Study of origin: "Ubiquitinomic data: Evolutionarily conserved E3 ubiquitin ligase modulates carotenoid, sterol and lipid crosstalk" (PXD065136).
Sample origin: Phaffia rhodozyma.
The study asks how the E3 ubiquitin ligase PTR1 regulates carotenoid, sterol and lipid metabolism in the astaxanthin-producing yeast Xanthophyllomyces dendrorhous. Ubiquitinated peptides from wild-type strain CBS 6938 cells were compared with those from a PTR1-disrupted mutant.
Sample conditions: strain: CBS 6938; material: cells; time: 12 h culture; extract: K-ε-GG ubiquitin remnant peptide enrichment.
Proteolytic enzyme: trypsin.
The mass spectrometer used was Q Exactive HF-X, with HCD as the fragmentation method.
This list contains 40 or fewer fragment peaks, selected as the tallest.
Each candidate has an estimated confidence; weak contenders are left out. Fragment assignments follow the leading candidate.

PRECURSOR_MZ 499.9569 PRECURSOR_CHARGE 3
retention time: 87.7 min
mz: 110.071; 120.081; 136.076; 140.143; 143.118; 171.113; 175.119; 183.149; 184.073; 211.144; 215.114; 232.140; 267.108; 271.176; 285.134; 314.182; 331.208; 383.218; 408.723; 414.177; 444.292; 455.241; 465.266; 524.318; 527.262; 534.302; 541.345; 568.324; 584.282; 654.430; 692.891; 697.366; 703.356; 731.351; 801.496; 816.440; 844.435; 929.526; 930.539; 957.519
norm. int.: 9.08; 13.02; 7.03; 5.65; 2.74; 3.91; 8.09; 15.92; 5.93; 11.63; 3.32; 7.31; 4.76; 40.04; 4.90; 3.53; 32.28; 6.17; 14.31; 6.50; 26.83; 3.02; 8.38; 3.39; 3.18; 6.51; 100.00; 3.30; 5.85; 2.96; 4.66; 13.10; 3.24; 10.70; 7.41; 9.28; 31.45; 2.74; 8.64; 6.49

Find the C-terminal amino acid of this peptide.
That is arginine (R).

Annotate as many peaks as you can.
175.119 = y1; 232.140 = y2; 331.208 = y3; 444.292 = y4; 541.345 = y5; 271.176 = y5++; 654.430 = y6; 801.496 = y7; 930.539 = y8; 534.302 = y9++; 692.891 = y12++; 171.113 = b2; 568.324 = b5; 697.366 = b6; 844.435 = b7; 957.519 = b8; 215.114 = y2-NH3; 314.182 = y3-NH3; 524.318 = y5-NH3; 143.118 = a2; 816.440 = a7; 929.526 = a8; 183.149 = internal IP-CO; 211.144 = internal IP; 267.108 = internal HE; 285.134 = internal FH; 414.177 = internal FHE; 455.241 = internal GLFH; 527.262 = internal LFHE; 110.071 = Imm-H; 120.081 = Imm-F

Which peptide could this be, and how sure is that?
* LGLFHEFIPLVGR (prob. 99%)

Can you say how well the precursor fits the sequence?
That is an error of -1.0 ppm, since the calculated m/z is 499.9574.

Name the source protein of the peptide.
acireductone dioxygenase (Fe(2+)-requiring) (A0A0F7SSG8), residues 31 to 43.

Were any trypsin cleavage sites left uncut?
There are none.